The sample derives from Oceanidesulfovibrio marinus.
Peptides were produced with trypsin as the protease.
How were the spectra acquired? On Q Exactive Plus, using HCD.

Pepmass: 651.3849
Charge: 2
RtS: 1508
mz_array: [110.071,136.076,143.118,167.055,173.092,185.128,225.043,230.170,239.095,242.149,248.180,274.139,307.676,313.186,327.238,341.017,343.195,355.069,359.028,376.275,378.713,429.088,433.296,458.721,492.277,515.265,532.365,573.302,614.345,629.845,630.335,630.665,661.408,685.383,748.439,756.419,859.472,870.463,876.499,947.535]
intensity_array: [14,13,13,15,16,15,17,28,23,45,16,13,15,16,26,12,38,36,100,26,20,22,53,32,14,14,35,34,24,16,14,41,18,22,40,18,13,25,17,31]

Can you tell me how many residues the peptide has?
Number of residues: 11.

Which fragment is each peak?
376.275 = y1 +K[+229.1629], 433.296 = y2 +G, 532.365 = y3 +V, 661.408 = y4 +E, 748.439 = y5 +S, 876.499 = y6 +Q, 947.535 = y7 +A, 185.128 = b2 +AL, 242.149 = b3 +G, 859.472 = y6-NH3, 313.186 = int IAQ, 230.170 = cleaved tag

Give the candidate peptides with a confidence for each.
ALGIAQSEVGK[+229.1629], probability 0.99

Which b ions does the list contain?
b2 and b3.

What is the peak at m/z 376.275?
The m/z 376.275 peak is y1, meaning the last residue (K), charge 1+.

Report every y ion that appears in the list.
y1, y2, y3, y4, y5, y6 and y7.